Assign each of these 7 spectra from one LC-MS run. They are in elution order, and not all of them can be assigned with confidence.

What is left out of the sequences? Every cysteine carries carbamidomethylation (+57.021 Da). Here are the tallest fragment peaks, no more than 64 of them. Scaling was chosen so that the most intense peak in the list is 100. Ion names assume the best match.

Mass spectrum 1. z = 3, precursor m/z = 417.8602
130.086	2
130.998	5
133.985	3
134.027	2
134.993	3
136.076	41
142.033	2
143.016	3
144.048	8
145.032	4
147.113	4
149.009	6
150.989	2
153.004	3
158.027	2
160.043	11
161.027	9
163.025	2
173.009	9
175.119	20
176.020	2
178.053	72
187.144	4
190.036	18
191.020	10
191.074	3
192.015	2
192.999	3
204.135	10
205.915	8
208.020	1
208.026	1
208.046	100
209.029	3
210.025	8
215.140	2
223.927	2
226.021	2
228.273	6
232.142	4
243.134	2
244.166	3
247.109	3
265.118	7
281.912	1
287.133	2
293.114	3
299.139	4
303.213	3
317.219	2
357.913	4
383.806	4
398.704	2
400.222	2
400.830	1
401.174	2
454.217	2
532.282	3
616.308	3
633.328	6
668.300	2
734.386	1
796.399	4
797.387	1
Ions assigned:
130.086  y1-NH3+
136.076  Y immonium
147.113  y1+
299.139  a2+
303.213  y2+
398.704  y6++
454.217  y7-H2O++
532.282  y4+
616.308  y5-NH3+
633.328  y5+
796.399  y6+
Rank 1: YYEYTNDRK
Posterior probability: 98%
Other contenders: nothing close
Modifications: none | Calculated mass: 1250.5568 Da | Explained intensity: 15% | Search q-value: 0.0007

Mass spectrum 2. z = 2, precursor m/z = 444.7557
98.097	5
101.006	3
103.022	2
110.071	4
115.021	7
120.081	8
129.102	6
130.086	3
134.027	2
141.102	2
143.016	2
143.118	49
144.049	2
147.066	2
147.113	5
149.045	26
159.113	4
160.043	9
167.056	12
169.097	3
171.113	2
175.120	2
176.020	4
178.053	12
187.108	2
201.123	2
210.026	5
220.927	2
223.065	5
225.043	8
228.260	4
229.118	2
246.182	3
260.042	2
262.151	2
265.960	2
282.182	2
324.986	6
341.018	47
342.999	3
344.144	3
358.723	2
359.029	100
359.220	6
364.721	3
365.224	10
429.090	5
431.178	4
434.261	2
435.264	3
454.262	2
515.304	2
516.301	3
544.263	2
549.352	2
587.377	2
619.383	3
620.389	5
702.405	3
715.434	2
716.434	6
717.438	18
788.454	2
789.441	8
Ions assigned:
129.102  y1-H2O+
130.086  y1-NH3+
147.113  y1+
159.113  a2+
169.097  b2-H2O+
187.108  b2+
246.182  y2+
587.377  y5+
702.405  y6+
789.441  y7+
Rank 1: VSDLDIVK
Posterior probability: 90%
Other contenders: nothing close
Modifications: none | Calculated mass: 887.4964 Da | Explained intensity: 8% | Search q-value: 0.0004

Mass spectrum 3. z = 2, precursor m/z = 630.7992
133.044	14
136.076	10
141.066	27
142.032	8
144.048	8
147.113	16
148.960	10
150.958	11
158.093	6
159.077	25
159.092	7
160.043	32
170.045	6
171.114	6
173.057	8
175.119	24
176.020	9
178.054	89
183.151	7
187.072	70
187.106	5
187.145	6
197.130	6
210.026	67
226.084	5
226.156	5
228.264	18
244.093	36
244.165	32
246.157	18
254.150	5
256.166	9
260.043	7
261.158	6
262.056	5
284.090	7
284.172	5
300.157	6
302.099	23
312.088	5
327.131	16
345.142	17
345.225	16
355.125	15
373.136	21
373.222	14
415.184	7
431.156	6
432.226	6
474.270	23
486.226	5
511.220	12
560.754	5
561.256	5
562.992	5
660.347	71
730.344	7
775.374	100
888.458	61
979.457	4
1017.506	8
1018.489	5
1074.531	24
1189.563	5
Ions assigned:
158.093  y1-NH3+
159.077  a2+
159.092  W immonium
171.114  int. VA
173.057  int. DG
175.119  y1+
187.072  b2+
226.084  b3-H2O+
244.093  b3+
246.157  y2+
284.090  int. DGE-H2O
300.157  int. GEI
302.099  int. DGE
345.142  a4+
345.225  y3+
355.125  b4-H2O+
373.136  b4+
415.184  int. DGEI
431.156  int. DWE
474.270  y4+
486.226  b5+
660.347  y5+
775.374  y6+
888.458  y7+
1017.506  y8+
1074.531  y9+
1189.563  y10+
Rank 1: ADGEIDWEVAR
Posterior probability: 99%
Other contenders: nothing close
Modifications: none | Calculated mass: 1259.5782 Da | Explained intensity: 55% | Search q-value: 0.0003

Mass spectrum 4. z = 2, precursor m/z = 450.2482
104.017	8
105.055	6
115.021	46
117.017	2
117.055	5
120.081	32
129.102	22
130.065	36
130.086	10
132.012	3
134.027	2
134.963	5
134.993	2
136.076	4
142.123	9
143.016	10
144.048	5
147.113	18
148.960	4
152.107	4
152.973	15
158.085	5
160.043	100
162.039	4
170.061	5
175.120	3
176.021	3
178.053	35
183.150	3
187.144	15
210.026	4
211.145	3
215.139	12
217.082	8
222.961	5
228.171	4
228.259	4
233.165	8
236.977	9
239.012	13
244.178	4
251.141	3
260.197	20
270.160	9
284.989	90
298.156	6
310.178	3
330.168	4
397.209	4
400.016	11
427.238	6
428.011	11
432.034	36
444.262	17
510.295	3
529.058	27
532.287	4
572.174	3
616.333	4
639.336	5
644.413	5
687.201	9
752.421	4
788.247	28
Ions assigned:
120.081  F immonium
129.102  y1-H2O+
130.086  y1-NH3+
136.076  Y immonium
147.113  y1+
233.165  a2+
310.178  y2+
397.209  y3+
510.295  y4+
639.336  y5+
752.421  y6+
Rank 1: FLEISYK
Posterior probability: 90%
Other contenders: nothing close
Modifications: none | Calculated mass: 898.4800 Da | Explained intensity: 14% | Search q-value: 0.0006

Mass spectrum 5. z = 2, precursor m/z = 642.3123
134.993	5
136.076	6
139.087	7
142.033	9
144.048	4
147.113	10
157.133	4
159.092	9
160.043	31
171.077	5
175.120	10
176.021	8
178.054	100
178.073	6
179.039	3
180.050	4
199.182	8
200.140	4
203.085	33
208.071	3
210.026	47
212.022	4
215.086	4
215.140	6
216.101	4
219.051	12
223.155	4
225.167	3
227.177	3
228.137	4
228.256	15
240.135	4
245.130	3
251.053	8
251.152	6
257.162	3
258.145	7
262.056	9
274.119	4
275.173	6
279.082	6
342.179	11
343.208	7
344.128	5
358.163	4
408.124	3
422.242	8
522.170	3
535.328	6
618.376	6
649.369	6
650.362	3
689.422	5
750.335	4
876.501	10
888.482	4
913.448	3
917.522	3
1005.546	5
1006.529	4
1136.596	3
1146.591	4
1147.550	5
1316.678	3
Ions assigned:
147.113  y1+
215.086  b2-CH4SO+
257.162  y2-H2O+
258.145  y2-NH3+
275.173  y2+
279.082  b2+
344.128  b3-CH4SO+
408.124  b3+
422.242  y3+
522.170  b4+
535.328  y4+
649.369  y5+
876.501  y7+
1005.546  y8+
1136.596  y9+
Rank 1: M(+15.99)MENINLFQK
Posterior probability: 60%
Other contenders: MM(+15.99)ENINLFQK 30%
Too few site-determining ions to place the modification firmly.

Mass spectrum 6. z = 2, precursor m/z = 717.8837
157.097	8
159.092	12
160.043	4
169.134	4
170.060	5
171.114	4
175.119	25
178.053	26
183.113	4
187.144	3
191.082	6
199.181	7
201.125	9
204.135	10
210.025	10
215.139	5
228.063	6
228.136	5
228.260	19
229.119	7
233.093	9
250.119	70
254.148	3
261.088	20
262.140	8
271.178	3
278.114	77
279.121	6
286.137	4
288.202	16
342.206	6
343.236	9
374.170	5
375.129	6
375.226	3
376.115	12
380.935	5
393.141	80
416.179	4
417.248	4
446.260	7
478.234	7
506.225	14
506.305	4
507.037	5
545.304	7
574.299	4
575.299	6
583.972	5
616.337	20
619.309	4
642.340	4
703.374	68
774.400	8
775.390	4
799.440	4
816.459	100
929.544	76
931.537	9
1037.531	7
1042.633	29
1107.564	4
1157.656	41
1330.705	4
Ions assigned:
175.119  y1+
183.113  int. LS-H2O
201.125  int. LS
229.119  int. DI
250.119  a2+
261.088  b2-NH3+
271.178  y2-NH3+
278.114  b2+
288.202  y2+
375.129  b3-H2O+
376.115  b3-NH3+
393.141  b3+
416.179  int. SAQE
417.248  y3+
506.225  b4+
545.304  y4+
616.337  y5+
619.309  b5+
703.374  y6+
799.440  y7-NH3+
816.459  y7+
929.544  y8+
1042.633  y9+
1157.656  y10+
Rank 1: NYDILLSAQEIR
Posterior probability: 99%
Other contenders: nothing close
Modifications: none | Calculated mass: 1433.7514 Da | Explained intensity: 72% | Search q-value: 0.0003

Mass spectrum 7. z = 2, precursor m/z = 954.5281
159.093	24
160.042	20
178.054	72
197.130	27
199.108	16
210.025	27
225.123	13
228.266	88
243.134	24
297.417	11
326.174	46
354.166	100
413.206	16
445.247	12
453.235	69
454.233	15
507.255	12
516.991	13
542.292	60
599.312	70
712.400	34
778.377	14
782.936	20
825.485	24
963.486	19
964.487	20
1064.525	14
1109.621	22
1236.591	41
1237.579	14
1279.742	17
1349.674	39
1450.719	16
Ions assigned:
225.123  b2-H2O+
243.134  b2+
326.174  b3-H2O+
445.247  y5+
542.292  b5+
599.312  y7+
712.400  y8+
782.936  y17++
825.485  y9+
1109.621  y12+
1279.742  y14+
Rank 1: LETPTSGINAVLLGPPGSGK
Posterior probability: 90%
Other contenders: nothing close
Modifications: none | Calculated mass: 1907.0364 Da | Explained intensity: 33% | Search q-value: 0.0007

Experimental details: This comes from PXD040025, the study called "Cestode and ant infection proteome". The specimen is from Temnothorax nylanderi. The proteins had been digested by trypsin. Instrument used: Q Exactive HF. Fragmentation used: HCD.